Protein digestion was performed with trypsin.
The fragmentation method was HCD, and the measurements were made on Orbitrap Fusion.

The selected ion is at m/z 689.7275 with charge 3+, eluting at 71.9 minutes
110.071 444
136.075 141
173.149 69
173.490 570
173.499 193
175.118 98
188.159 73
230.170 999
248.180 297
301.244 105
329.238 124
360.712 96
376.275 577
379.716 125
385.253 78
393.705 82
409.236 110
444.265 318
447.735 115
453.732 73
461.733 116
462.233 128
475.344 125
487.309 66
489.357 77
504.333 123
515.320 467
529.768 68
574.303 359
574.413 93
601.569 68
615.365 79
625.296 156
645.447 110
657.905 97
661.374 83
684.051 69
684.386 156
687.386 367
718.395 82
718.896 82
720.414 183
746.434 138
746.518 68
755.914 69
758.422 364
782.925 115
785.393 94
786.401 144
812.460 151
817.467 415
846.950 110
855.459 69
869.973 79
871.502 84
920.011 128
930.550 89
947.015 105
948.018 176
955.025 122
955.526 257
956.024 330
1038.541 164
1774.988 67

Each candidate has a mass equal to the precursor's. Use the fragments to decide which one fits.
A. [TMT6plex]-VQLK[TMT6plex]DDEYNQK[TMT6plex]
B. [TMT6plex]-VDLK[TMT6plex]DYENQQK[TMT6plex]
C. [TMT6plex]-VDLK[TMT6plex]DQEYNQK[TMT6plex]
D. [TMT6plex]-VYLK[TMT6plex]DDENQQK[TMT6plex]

Choose B, [TMT6plex]-VDLK[TMT6plex]DYENQQK[TMT6plex]. Matched b and y ions: 4 for A, 12 for B, 9 for C and 7 for D.

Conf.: 0.99
Matched peaks:
m/z 376.275: y1
m/z 504.333: y2
m/z 746.434: y4
m/z 1038.541: y6
m/z 755.914: y8 2+
m/z 812.460: y9 2+
m/z 869.973: y10 2+
m/z 329.238: b1
m/z 444.265: b2
m/z 515.320: b5 2+
m/z 661.374: b7 2+
m/z 718.395: b8 2+
m/z 487.309: y2-NH3
m/z 615.365: y3-NH3
m/z 301.244: a1
m/z 684.051: precursor-NH3 3+
m/z 136.075: imm. Y
m/z 230.170: intact tag
m/z 684.386: precursor-NH3 3+ isotope
m/z 718.896: b8 2+ isotope